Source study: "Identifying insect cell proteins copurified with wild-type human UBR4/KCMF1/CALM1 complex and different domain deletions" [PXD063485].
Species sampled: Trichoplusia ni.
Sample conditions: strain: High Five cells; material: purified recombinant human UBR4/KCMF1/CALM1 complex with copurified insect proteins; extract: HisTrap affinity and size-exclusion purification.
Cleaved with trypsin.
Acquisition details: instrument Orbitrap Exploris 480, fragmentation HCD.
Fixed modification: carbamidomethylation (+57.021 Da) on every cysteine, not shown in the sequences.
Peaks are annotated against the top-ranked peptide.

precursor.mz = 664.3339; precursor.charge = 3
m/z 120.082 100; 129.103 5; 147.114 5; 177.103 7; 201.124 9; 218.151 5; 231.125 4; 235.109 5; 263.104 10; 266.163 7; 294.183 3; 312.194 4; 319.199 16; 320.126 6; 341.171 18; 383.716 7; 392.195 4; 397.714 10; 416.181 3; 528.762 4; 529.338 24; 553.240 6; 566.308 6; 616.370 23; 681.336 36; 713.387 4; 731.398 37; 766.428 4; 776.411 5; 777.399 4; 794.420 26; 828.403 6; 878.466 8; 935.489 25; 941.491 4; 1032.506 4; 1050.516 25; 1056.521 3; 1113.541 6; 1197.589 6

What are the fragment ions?
147.11 → y1
218.15 → y2
319.20 → y3
529.34 → y5
616.37 → y6
731.40 → y7
878.47 → y8
935.49 → y9
1050.52 → y10
1197.59 → y11
266.16 → b2
566.31 → b5
681.34 → b6
341.17 → b6++
794.42 → b7
397.71 → b7++
941.49 → b8
1056.52 → b9
528.76 → b9++
1113.54 → b10
129.10 → y1-H2O
201.12 → y2-NH3
713.39 → y7-H2O
1032.51 → y10-H2O
776.41 → b7-H2O
777.40 → b7-NH3
766.43 → a7
235.11 → FD-CO internal
263.10 → FD internal
294.18 → PLT-H2O internal
312.19 → PLT internal
320.13 → FDG internal
416.18 → NSVD internal
120.08 → imm F

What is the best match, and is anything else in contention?
KHNSVDIFDGFDSPLTAK (confident, 99%)

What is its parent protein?
Kinesin-like protein KIF20B isoform X1 (LOC113499871, A0A7E5W7P1), residues 1153 to 1170.

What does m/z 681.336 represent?
m/z 681.336 is labelled b6, which refers to the first 6 residues (KHNSVD), charge 1+.